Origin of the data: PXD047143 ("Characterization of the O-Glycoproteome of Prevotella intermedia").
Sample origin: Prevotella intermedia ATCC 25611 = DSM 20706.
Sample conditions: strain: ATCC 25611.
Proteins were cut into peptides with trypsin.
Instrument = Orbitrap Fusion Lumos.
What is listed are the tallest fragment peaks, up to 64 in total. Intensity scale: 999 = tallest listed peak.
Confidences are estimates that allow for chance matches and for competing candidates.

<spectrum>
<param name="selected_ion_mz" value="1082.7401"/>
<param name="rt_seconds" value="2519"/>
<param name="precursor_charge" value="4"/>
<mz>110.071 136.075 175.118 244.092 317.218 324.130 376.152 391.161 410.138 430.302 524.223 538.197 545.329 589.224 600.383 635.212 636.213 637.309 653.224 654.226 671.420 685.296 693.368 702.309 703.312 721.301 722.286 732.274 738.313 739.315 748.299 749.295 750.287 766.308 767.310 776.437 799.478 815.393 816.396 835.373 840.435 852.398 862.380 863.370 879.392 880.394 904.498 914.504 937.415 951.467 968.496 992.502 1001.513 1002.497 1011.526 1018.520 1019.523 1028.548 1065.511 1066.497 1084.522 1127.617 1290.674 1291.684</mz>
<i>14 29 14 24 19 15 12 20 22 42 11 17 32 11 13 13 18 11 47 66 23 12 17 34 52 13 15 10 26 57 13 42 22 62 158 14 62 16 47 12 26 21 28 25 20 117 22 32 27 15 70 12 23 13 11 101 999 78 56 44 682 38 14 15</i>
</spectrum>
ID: GEHM(ox)NHQFYDNEQDKIHQHFFM(ox)YYVNNGTANVLVR
Match probability: 60%
What each peak is: imm(Y) 136.075, y6 671.420, y14^2 815.393, b3 324.130, y1 175.118, imm(H) 110.071, y5 600.383